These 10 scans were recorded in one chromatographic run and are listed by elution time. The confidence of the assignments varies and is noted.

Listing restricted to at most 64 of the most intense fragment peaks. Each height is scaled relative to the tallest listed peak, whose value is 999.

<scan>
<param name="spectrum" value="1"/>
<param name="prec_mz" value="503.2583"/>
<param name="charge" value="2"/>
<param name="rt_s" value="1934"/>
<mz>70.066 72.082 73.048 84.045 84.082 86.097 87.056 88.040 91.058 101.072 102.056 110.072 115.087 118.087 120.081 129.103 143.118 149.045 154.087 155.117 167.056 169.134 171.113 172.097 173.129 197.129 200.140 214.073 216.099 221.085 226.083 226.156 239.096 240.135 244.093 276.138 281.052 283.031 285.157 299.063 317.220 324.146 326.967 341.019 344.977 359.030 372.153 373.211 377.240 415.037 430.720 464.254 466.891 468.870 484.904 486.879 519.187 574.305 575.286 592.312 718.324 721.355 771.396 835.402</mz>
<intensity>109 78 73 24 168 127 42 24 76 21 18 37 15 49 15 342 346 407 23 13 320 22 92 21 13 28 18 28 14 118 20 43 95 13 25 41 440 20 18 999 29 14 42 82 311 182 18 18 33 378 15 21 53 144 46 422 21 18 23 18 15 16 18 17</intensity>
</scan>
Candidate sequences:
1. GLNEQM(+15.99)KAV: 90%
Theoretical neutral mass: 1004.4961 Da | Bond coverage: 6 of 8 | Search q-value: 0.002 | Organism: Homo sapiens | Measured neutral mass: 1004.502 Da
Identified fragments:
72.082 immonium V
84.045 immonium E-H2O
84.082 immonium K-NH3
86.097 immonium L/I
87.056 immonium N
101.072 immonium Q
102.056 immonium E
118.087 y1
143.118 a2
171.113 b2
285.157 b3
317.220 y3
464.254 y4
575.286 y5-NH3
592.312 y5
721.355 y6
771.396 y7-CH4SO
835.402 y7

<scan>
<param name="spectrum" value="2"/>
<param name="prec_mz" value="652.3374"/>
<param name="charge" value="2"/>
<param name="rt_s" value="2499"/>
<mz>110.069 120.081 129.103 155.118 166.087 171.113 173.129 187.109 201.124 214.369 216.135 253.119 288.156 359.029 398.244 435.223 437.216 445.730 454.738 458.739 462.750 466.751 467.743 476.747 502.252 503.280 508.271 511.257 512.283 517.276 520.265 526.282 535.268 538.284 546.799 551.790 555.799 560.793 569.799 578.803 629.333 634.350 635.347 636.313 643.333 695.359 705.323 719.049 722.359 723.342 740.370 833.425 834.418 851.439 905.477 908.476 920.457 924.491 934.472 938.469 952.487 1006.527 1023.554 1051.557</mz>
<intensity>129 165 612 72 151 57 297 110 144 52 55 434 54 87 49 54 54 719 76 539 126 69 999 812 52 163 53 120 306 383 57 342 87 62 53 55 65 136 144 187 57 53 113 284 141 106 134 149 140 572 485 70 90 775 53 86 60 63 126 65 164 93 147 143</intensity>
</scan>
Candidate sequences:
1. RYTNTSKTVSF: 99%
Theoretical neutral mass: 1302.6568 Da | Bond coverage: 7 of 10 | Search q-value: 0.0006 | Organism: Homo sapiens | Measured neutral mass: 1302.660 Da
Identified fragments:
120.081 immonium F
166.087 y1
173.129 int. TV-CO
187.109 int. VS
201.124 int. TV
216.135 int. SK
253.119 y2
288.156 int. TVS
435.223 y4-H2O
467.743 b8-H2O²⁺
476.747 b8²⁺
517.276 b9-H2O²⁺
526.282 b9²⁺
535.268 b4
560.793 b10-H2O²⁺
569.799 b10²⁺
636.313 b5
643.333 precursor-H2O²⁺
723.342 b6
833.425 b7-H2O
834.418 b7-NH3
851.439 b7
924.491 a8
934.472 b8-H2O
952.487 b8
1023.554 a9
1051.557 b9

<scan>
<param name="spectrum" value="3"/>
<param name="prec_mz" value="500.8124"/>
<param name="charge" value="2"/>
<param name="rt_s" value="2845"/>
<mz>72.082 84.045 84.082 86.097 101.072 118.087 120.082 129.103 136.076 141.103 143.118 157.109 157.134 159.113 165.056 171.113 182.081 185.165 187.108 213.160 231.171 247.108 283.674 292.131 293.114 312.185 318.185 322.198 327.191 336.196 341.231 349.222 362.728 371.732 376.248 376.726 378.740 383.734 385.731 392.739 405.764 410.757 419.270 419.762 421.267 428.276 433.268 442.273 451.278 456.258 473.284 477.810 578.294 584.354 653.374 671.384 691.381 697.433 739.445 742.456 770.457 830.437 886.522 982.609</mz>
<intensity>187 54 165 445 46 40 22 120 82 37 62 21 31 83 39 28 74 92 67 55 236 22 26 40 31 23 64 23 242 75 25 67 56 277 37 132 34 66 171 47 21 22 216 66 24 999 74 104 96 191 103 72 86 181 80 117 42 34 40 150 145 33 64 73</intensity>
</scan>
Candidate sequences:
1. RLADKSVLV: 99%
Theoretical neutral mass: 999.6077 Da | Bond coverage: 6 of 8 | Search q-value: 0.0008 | Organism: Homo sapiens | Measured neutral mass: 999.610 Da
Identified fragments:
72.082 immonium V
84.082 immonium K-NH3
86.097 immonium L/I
118.087 y1
213.160 y2-H2O
231.171 y2
283.674 b5-H2O²⁺
327.191 b6-H2O²⁺
336.196 b6²⁺
341.231 b3
376.726 b7-H2O²⁺
385.731 b7²⁺
433.268 b8-H2O²⁺
442.273 b8²⁺
456.258 b4
584.354 b5
653.374 b6-H2O
671.384 b6
742.456 a7
770.457 b7

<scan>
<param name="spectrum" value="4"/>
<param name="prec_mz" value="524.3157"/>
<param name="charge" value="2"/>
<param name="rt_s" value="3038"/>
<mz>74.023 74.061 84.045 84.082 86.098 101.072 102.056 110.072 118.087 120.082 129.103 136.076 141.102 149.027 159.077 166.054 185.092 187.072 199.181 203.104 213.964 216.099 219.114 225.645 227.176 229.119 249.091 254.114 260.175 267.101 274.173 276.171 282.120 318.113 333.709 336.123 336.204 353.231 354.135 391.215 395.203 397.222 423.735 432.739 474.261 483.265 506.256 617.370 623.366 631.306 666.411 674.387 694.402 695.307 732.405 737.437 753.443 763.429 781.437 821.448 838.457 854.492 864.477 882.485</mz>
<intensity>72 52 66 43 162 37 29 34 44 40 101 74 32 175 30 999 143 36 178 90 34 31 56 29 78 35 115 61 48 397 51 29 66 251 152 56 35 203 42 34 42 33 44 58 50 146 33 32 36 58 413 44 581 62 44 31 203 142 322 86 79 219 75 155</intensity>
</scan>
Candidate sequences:
1. LLFKDVKNA: 50%
Measured neutral mass: 1046.617 Da
Identified fragments:
84.082 immonium K-NH3
86.098 immonium L/I
120.082 immonium F
187.072 y2-NH3
199.181 a2
227.176 b2
617.370 b5
674.387 y6
821.448 y7

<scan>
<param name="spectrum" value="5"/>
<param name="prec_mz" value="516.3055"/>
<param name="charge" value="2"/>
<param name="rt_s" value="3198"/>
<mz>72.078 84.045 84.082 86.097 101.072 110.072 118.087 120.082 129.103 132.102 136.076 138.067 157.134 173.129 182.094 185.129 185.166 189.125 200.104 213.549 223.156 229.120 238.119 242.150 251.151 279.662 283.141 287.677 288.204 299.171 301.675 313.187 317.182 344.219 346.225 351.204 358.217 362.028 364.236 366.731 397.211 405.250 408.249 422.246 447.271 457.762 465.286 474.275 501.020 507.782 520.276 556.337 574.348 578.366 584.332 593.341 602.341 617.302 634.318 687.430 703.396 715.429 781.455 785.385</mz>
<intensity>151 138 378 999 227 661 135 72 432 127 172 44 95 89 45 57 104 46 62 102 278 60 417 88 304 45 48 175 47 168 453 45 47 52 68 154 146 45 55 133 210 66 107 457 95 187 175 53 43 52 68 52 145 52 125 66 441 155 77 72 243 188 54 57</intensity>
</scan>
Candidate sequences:
1. HLLTHIQAV: 99%
Theoretical neutral mass: 1030.5924 Da | Bond coverage: 7 of 8 | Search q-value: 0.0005 | Organism: Homo sapiens | Measured neutral mass: 1030.596 Da
Identified fragments:
84.045 immonium Q-NH3
86.097 immonium L/I
101.072 immonium Q
110.072 immonium H
118.087 y1
189.125 y2
200.104 int. QA
223.156 a2
242.150 int. IQ
251.151 b2
299.171 y3-H2O
301.675 b5²⁺
313.187 int. IQA
317.182 y3
346.225 b3-H2O
358.217 b6²⁺
364.236 b3
422.246 b7²⁺
447.271 b4-H2O
457.762 b8²⁺
465.286 b4
574.348 a5
584.332 b5-H2O
602.341 b5
687.430 a6
715.429 b6
781.455 y7

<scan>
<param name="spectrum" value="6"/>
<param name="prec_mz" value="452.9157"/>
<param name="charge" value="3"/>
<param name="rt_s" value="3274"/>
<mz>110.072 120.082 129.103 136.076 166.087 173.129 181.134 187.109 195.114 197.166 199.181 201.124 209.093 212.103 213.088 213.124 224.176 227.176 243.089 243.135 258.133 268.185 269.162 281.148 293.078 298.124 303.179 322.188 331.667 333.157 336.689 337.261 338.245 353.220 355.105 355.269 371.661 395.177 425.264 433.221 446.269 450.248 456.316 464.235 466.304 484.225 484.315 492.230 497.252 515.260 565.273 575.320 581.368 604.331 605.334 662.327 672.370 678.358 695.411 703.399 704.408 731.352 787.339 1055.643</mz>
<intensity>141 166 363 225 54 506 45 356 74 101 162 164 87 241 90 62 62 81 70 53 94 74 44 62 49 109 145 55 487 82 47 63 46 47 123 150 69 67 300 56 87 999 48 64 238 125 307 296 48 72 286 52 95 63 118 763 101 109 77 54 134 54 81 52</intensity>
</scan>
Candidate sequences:
1. KLLEPNPDQRF: 99%
Theoretical neutral mass: 1355.7197 Da | Bond coverage: 8 of 10 | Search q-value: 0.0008 | Organism: Homo sapiens | Measured neutral mass: 1355.725 Da
Identified fragments:
120.082 immonium F
166.087 y1
199.181 int. LL-CO
212.103 int. PN
213.088 int. PD
224.176 b2-H2O
227.176 int. LL
243.135 int. LE
322.188 y2
331.667 y5²⁺
337.261 b3-H2O
338.245 b3-NH3
355.269 b3
433.221 y3-NH3
450.248 y3
456.316 a4
466.304 b4-H2O
484.315 b4
497.252 int. PDQR
565.273 y4
581.368 b5
662.327 y5
695.411 b6

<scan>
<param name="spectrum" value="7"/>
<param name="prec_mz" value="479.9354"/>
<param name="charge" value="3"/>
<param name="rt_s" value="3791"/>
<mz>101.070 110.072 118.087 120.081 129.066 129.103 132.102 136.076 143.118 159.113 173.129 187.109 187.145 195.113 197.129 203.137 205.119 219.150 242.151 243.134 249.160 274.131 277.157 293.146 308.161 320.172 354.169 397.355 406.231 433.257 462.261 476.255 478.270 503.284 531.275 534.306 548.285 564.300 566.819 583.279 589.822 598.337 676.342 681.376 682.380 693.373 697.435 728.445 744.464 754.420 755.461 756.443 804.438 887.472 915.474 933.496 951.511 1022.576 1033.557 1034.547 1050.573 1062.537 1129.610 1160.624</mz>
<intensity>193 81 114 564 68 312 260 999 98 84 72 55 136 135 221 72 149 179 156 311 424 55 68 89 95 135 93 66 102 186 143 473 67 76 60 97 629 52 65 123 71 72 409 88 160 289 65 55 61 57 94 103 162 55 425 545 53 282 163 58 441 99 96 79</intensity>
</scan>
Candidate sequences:
1. RYIDQKFVQQL: 99%
Theoretical neutral mass: 1436.7776 Da | Bond coverage: 9 of 10 | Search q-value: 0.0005 | Organism: Homo sapiens | Measured neutral mass: 1436.784 Da
Identified fragments:
101.070 immonium Q
120.081 immonium F
132.102 y1
136.076 immonium Y
242.151 y2-H2O
243.134 y2-NH3
249.160 int. YI-CO
277.157 int. YI
320.172 b2
433.257 b3
476.255 b7²⁺
548.285 b4
589.822 b9²⁺
676.342 b5
804.438 b6
933.496 b7-H2O
951.511 b7
1022.576 a8
1033.557 b8-NH3
1050.573 b8
1160.624 b9-H2O

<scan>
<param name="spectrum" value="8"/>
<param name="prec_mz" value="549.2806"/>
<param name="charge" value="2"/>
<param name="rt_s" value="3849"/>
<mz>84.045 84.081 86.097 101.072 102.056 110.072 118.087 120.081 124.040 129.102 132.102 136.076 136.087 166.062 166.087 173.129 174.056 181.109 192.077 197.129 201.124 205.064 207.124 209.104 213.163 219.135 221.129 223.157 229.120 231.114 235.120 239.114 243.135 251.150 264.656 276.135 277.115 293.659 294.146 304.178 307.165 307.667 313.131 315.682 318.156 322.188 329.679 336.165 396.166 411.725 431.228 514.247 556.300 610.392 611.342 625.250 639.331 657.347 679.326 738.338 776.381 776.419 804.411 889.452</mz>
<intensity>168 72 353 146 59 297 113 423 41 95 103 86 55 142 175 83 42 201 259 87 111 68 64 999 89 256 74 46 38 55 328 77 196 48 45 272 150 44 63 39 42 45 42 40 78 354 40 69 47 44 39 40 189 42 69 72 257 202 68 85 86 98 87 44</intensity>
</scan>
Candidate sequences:
1. AHLPHTFQF: 99%
Theoretical neutral mass: 1096.5454 Da | Bond coverage: 7 of 8 | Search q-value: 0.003 | Organism: Homo sapiens | Measured neutral mass: 1096.547 Da
Identified fragments:
84.045 immonium Q-NH3
86.097 immonium L/I
101.072 immonium Q
110.072 immonium H
120.081 immonium F
166.087 y1
181.109 a2
207.124 int. PH-CO
209.104 b2
223.157 int. HL-CO
235.120 int. PH
239.114 int. HT
251.150 int. HL
276.135 y2-H2O
277.115 y2-NH3
294.146 y2
304.178 b3-H2O
318.156 int. PHT-H2O
322.188 b3
336.165 int. PHT
556.300 b5
639.331 b6-H2O
657.347 b6
679.326 y5
776.381 y6
776.419 a7
804.411 b7
889.452 y7

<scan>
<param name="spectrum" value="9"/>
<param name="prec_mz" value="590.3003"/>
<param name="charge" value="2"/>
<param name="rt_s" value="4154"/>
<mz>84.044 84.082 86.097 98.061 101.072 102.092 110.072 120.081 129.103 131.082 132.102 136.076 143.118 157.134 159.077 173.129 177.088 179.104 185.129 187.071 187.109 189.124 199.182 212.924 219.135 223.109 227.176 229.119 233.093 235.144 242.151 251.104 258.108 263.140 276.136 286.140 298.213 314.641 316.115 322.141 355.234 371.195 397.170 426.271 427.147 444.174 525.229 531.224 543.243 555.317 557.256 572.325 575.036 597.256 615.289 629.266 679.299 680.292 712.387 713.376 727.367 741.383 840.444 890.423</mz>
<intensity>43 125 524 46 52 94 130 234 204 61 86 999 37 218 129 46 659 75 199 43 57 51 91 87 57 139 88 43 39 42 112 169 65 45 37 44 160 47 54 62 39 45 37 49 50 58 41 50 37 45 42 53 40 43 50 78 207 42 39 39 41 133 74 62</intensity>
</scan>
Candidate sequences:
1. ALLQEGEVYSA: 99%
Theoretical neutral mass: 1178.5819 Da | Bond coverage: 7 of 10 | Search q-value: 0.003 | Organism: Homo sapiens | Measured neutral mass: 1178.586 Da
Identified fragments:
84.044 immonium E-H2O
86.097 immonium L/I
101.072 immonium Q
136.076 immonium Y
157.134 a2
159.077 y2-H2O
177.088 y2
185.129 b2
187.071 int. EG
199.182 int. LL-CO
223.109 int. YS-CO
227.176 int. LL
229.119 int. EV
233.093 int. YS-H2O
235.144 int. VY-CO
242.151 int. LQ
251.104 int. YS
258.108 int. QE
263.140 int. VY
286.140 int. GEV
298.213 b3
316.115 int. EGE
322.141 y3-H2O
355.234 int. LLQ
371.195 int. LQE
426.271 b4
444.174 int. QEGE
555.317 b5
741.383 b7
840.444 b8

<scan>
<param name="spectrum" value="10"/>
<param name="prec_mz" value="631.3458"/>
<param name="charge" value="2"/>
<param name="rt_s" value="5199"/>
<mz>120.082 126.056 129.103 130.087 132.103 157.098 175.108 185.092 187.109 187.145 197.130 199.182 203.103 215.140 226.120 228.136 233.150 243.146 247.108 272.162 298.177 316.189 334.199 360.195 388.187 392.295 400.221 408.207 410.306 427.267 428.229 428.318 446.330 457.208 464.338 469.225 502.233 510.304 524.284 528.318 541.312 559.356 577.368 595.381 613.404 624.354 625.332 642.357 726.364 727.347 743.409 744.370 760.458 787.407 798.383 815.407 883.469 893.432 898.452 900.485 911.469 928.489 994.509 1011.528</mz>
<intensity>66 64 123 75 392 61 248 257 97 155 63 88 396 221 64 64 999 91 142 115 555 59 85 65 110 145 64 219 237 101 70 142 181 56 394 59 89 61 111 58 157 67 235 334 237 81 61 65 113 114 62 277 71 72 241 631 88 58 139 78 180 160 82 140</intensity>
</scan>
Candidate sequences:
1. (-17.03)-QYLNKNALTTL: 99%
Theoretical neutral mass: 1260.6714 Da | Bond coverage: 7 of 10 | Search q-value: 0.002 | Organism: Homo sapiens | Measured neutral mass: 1260.677 Da
Identified fragments:
132.103 y1
175.108 int. TT-CO
185.092 int. TT-H2O
203.103 int. TT
215.140 y2-H2O
228.136 int. LN
233.150 y2
243.146 int. NK
247.108 a2
316.189 y3-H2O
334.199 y3
360.195 a3
388.187 b3
400.221 int. NALT
408.207 b7²⁺
427.267 int. KNAL
428.229 int. NKNA
502.233 b4
726.364 b6-H2O
727.347 b6-NH3
744.370 b6
760.458 y7
787.407 a7
798.383 b7-NH3
815.407 b7
911.469 b8-NH3
928.489 b8
1011.528 b9-H2O

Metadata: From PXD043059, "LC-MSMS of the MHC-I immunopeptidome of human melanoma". The sample comes from Homo sapiens. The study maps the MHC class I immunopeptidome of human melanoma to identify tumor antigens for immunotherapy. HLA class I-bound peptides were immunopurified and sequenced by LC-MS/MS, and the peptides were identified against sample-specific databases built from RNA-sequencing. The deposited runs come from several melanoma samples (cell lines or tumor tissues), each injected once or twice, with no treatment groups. Tissue or cell lysis in CHAPS buffer, MHC I immunoprecipitation with W6/32 antibody beads, acid elution, C18 stage-tip peptide isolation; nanoLC-MS/MS on Orbitrap (Q Exactive HF / HF-X), positive mode, data-dependent acquisition. The sample: extract: MHC class I immunoprecipitated peptides. Measurement was carried out with no protease digestion.